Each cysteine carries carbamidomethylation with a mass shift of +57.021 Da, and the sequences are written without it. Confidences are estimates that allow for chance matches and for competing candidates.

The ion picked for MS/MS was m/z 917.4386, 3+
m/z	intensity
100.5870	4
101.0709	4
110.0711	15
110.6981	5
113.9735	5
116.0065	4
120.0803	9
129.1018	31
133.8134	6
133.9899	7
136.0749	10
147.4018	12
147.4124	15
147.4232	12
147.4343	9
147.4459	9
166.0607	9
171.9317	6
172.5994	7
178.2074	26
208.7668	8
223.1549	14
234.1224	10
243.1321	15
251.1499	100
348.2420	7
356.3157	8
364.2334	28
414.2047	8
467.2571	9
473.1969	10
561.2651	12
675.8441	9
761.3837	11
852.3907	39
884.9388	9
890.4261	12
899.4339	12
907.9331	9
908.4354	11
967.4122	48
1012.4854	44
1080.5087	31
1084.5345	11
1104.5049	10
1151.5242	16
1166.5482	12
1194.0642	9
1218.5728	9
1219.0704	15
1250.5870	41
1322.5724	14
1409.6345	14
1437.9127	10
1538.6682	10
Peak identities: y(5) = 561.2651 | y(7) = 852.3907 | y(8) = 967.4122 | y(9) = 1080.5087 | y(10) = 1151.5242 | y(12) = 1322.5724 | y(13) = 1409.6345 | y(14) = 1538.6682 | y(16)(2+) = 890.4261 | y(18)(2+) = 1012.4854 | y(21)(2+) = 1194.0642 | y(22)(2+) = 1250.5870 | b(2) = 251.1499 | b(3) = 364.2334 | b(9) = 1084.5345 | y(4)-18 = 414.2047 | y(22)-64(2+) = 1218.5728 | a(2) = 223.1549 | Imm-Q = 101.0709 | Imm-H = 110.0711 | Imm-F = 120.0803 | Imm-Y = 136.0749 | y(22)-64(2+) iso1 = 1219.0704
Putative peptide: LHIDM[+15.9949]TPFLKESGNALDYQEEAGR
Chance of being right: 99%
Modifications: oxidation on M5
Chemical formula: C119H184N32O41S
Mass error: -2.8 ppm
Explained intensity: 61%
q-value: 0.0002
Observed mass: 2749.294 Da

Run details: Fragmentation was carried out by HCD, with Orbitrap Fusion ETD as the instrument. Source: synthetic peptides.